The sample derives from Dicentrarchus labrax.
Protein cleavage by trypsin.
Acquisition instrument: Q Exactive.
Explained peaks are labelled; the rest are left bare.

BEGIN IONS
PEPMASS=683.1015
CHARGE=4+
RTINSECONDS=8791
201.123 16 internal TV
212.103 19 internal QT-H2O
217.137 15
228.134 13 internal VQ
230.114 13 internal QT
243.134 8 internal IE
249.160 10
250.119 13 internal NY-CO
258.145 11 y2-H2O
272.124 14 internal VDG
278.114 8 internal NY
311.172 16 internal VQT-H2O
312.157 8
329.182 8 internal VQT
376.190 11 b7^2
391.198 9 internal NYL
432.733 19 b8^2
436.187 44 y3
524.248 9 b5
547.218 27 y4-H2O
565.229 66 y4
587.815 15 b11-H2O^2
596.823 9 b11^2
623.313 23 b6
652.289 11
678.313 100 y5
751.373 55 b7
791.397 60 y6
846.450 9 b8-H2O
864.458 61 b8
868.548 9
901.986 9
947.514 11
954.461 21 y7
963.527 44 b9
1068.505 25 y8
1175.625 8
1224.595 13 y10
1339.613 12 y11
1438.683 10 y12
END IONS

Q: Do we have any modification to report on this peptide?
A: Yes. What should be reported: carbamidomethylation on C22.

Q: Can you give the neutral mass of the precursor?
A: Result 2728.377 Da; calc: (m/z − 1.00728) × 4.

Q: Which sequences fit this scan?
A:
  LGHSEVQLVQTVVDGVNYLIEC[Carbamidomethyl]EK [0.99]

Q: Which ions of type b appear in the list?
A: b5, b6, b7, b8, b9 and b11.

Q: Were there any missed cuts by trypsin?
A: Missed cleavages: none.

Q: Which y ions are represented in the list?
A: y3, y4, y5, y6, y7, y8, y10, y11 and y12.